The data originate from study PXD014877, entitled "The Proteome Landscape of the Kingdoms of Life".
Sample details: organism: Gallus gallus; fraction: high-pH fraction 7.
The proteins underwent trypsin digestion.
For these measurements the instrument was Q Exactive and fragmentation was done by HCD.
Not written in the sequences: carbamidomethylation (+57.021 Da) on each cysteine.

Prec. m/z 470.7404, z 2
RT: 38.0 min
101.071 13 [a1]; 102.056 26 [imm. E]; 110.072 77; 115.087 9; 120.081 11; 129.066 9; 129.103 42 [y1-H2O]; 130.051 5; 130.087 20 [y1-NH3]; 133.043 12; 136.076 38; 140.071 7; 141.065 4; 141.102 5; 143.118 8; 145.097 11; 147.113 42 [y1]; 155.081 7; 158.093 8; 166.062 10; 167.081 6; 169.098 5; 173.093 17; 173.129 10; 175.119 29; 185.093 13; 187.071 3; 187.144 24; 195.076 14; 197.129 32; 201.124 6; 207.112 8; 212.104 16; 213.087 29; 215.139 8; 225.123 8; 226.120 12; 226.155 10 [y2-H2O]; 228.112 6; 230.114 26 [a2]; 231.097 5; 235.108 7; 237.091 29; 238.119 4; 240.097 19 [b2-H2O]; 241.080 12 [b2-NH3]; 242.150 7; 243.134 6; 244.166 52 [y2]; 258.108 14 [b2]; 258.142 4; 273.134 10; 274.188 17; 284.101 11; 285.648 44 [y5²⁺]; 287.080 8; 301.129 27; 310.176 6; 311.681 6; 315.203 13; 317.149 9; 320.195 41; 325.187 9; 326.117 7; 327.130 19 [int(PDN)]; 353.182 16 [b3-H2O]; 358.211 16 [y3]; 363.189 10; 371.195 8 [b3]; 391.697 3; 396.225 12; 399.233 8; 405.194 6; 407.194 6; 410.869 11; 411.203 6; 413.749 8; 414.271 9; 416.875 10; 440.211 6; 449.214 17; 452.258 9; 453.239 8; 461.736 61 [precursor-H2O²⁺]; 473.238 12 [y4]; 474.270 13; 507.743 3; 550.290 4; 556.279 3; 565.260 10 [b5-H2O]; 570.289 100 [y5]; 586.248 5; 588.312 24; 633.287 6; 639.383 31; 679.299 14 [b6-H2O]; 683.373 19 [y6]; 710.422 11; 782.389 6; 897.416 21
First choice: QELPDNPK (0.99)
Elemental formula: C40H65N11O15
Calculated monoisotopic mass: 939.4662 Da
Explained intensity: 38%
Backbone bonds with an ion: 6 of 7
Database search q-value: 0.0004
Source protein: Tripartite motif containing 7.1, MHCB region (TRIM7.1, A0A8V0XE61)
Location: 497-504
Taxon: Gallus gallus